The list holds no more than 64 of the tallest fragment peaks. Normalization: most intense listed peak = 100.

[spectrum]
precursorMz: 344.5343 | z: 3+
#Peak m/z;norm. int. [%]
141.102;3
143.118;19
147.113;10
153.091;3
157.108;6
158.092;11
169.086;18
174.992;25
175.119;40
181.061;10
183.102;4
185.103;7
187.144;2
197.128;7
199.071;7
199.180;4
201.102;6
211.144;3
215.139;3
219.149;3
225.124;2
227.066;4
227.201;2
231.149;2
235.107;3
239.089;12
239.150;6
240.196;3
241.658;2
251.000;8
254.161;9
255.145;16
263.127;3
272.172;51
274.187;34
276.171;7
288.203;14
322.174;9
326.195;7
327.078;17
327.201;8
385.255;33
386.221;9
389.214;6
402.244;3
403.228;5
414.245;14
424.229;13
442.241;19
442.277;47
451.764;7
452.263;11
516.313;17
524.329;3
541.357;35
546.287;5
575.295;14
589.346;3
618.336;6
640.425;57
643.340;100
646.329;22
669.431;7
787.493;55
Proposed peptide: RPSTFGIPR with an M+1 precursor 0.85; alternatively ITFSPPLTR 0.10
Molecular formula: C46H75N15O12
Calculated monoisotopic mass: 1029.5720 Da
Intensity explained: 33%
Measured neutral mass: 1030.581 Da (M+1 peak)
Peak identities, assuming the first: [(272.172, "y(2)"), (442.277, "y(4)"), (175.119, "y(1)"), (385.255, "y(3)"), (646.329, "b(6)"), (442.241, "b(4)"), (255.145, "y(2)-17"), (414.245, "a(4)"), (424.229, "b(4)-18"), (158.092, "y(1)-17"), (254.161, "b(2)"), (157.108, "y(1)-18"), (618.336, "a(6)"), (389.214, "y(7)(2+)"), (589.346, "y(5)")]

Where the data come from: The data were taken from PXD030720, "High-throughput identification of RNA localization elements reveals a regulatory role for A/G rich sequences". The sample was sourced from Mus musculus. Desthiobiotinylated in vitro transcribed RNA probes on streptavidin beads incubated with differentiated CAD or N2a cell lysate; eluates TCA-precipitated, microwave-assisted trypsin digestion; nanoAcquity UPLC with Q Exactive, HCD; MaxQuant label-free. enzyme=trypsin. The mass spectrometer used for acquisition was Q Exactive HF. Charge deconvolution was applied to those fragments whose charge was readable.